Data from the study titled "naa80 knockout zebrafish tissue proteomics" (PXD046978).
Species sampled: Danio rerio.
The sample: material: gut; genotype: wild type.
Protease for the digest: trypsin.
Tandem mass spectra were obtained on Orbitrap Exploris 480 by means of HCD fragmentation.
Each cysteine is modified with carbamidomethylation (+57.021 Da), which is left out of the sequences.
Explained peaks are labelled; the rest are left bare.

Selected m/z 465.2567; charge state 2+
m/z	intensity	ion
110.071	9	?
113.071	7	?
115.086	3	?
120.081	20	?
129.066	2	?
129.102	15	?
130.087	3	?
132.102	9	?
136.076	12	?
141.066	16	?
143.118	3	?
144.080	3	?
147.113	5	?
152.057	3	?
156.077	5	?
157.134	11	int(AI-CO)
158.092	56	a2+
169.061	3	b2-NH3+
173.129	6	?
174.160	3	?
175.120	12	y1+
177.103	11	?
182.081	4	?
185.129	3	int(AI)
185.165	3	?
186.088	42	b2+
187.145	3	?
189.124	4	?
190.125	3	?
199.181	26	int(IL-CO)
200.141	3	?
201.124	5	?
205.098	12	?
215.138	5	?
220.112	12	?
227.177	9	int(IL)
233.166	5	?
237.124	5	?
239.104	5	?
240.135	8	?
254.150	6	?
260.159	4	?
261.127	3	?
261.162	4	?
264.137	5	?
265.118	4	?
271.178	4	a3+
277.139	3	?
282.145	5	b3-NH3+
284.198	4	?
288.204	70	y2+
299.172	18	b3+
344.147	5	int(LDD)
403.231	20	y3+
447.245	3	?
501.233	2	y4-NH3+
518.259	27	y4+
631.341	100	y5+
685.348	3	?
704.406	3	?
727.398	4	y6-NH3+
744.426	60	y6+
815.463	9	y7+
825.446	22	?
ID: NAILDDLR
Estimated confidence: near certain
Other possibilities: n/a
Modifications: none
Intensity explained: 64%
Cleavages seen: 7 of 7
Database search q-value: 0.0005
Organism: Danio rerio
Peptide ends: one end was not made by the enzyme
Order taken from the database: none